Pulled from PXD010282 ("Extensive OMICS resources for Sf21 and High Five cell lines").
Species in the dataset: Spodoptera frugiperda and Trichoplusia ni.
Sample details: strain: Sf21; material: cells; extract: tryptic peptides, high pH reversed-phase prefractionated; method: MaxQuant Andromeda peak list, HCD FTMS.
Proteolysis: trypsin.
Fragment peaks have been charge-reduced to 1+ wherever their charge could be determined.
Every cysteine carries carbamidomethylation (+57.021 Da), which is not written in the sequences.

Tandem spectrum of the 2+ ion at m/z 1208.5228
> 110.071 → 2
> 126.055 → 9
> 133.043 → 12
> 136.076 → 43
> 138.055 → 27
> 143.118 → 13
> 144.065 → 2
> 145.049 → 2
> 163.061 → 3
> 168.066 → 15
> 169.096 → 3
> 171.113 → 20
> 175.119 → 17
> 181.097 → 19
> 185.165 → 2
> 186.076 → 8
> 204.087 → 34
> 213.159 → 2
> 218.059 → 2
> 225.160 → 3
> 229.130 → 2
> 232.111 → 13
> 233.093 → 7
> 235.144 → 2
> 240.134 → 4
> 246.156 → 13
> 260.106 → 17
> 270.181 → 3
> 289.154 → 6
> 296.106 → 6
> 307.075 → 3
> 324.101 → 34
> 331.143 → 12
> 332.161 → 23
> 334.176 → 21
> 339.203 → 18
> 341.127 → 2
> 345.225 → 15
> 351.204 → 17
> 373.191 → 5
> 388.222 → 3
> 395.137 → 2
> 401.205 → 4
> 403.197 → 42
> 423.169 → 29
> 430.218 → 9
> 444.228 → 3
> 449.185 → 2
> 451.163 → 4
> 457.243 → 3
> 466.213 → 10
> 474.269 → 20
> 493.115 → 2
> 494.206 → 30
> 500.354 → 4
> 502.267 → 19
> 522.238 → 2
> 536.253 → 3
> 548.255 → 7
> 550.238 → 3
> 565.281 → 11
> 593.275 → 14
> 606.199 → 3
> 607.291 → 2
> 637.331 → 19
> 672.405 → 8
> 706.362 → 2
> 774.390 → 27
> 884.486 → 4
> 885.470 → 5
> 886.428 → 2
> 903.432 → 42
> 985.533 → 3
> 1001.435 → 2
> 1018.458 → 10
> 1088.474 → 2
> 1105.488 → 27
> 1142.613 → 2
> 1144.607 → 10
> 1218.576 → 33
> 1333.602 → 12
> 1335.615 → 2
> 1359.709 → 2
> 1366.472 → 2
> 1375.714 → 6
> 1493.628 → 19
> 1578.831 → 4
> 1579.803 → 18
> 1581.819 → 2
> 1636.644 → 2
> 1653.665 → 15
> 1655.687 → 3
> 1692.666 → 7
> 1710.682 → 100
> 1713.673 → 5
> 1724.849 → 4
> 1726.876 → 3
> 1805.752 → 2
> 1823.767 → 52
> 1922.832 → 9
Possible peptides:
1) AVYCVIGCCDLSDEHYEVAR	99%
Monoisotopic mass: 2415.0294 Da
Backbone bonds with an ion: 18 of 19
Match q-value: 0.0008
Measured neutral mass: 2415.031 Da
Stretches of unproven order: A1-V2
Assigned peaks: 175.12 y1 | 246.16 y2 | 345.23 y3 | 474.27 y4 | 637.33 y5 | 774.39 y6 | 903.43 y7 | 1018.46 y8 | 1105.49 y9 | 1218.58 y10 | 1333.60 y11 | 1493.63 y12 | 1653.67 y13 | 1710.68 y14 | 1823.77 y15 | 1922.83 y16 | 171.11 b2 | 334.18 b3 | 494.21 b4 | 593.28 b5 | 706.36 b6 | 229.13 y2-NH3 | 457.24 y4-NH3 | 1001.44 y8-NH3 | 1088.47 y9-NH3 | 1636.64 y13-NH3 | 1692.67 y14-H2O | 1805.75 y15-H2O | 143.12 a2 | 466.21 a4 | 565.28 a5 | 185.17 internal VI-CO | 213.16 internal VI | 218.06 internal GC | 232.11 internal CV-CO | 260.11 internal CV | 270.18 internal VIG | 296.11 internal YC-CO | 324.10 internal YC | 331.14 internal IGC | 373.19 internal CVI | 423.17 internal VYC | 493.12 internal GCCD | 522.24 internal VYCV | 536.25 internal YCVI | 110.07 immonium H | 133.04 immonium C(cam) | 136.08 immonium Y